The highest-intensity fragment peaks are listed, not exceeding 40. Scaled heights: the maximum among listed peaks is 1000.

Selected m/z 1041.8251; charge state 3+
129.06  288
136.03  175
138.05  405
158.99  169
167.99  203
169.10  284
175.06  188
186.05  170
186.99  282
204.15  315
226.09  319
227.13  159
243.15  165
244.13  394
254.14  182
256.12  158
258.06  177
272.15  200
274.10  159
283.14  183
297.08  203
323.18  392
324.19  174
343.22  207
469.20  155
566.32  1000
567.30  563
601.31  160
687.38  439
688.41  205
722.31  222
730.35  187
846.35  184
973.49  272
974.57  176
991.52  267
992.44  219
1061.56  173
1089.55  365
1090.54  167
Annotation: -
Proposed sequence: no confident match
Neutral mass: 3122.453 Da

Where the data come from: Organism of origin: Mus musculus. Data acquired on Orbitrap Fusion Lumos. Expect fragment mass errors of up to 0.5 m/z.